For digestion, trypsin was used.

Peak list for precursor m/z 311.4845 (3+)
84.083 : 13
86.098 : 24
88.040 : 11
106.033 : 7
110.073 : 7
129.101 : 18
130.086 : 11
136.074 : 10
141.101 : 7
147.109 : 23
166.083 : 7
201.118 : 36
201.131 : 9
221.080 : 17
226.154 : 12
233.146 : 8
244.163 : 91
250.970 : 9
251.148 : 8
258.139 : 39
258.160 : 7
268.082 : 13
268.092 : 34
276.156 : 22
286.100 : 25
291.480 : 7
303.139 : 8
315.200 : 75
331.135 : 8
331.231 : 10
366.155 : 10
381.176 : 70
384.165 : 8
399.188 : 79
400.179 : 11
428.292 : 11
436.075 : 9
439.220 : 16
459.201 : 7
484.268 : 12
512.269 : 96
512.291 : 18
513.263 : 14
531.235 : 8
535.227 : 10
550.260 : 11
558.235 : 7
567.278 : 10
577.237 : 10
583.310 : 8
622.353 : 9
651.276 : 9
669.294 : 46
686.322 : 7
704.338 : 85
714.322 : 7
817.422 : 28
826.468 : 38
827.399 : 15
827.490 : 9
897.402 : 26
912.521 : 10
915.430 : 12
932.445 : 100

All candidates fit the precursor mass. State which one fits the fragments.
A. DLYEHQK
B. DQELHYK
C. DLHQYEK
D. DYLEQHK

Choice C, DLHQYEK. In terms of matched b and y ions, the counts are 2 for A, 1 for B, 5 for C and 1 for D.

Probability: 0.99
Fragment ions:
y2	276.156
y3	439.220
y4	567.278
y5	704.338
y6	817.422
y1-H2O	129.101
y1-NH3	130.086
y5-H2O	686.322
a1	88.040
precursor	932.445
imm. L/I	86.098
imm. H	110.073
imm. Y	136.074